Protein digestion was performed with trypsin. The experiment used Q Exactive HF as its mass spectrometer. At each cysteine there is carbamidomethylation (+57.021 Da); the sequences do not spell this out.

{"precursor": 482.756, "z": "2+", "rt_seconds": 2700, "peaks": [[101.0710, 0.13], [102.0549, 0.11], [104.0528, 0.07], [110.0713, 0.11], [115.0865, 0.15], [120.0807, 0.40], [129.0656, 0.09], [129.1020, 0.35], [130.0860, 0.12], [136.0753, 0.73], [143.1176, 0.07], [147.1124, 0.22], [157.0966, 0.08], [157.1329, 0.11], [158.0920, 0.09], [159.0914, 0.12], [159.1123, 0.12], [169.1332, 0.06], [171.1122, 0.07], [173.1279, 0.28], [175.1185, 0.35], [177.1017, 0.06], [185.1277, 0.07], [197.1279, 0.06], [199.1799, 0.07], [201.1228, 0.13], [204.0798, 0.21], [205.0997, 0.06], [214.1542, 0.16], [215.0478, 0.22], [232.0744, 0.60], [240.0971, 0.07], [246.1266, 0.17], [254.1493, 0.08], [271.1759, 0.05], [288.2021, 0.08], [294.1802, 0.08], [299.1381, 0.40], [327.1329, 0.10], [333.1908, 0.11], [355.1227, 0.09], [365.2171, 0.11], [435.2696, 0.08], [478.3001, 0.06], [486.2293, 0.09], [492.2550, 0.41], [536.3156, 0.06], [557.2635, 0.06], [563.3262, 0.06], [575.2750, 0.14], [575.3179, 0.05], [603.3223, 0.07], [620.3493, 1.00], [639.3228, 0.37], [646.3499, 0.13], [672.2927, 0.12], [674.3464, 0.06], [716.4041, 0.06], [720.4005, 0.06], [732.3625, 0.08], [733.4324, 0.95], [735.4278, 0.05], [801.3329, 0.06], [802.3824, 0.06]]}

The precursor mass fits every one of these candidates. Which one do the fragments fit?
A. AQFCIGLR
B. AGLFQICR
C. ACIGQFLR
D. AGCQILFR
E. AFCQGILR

C; ACIGQFLR.

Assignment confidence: 99%
Peak labels: 175.1185 -> y1+, 288.2021 -> y2+, 435.2696 -> y3+, 563.3262 -> y4+, 620.3493 -> y5+, 733.4324 -> y6+, 232.0744 -> b2+, 158.0920 -> y1-NH3+, 271.1759 -> y2-NH3+, 603.3223 -> y5-NH3+, 716.4041 -> y6-NH3+, 204.0798 -> a2+, 101.0710 -> Imm-Q, 120.0807 -> Imm-F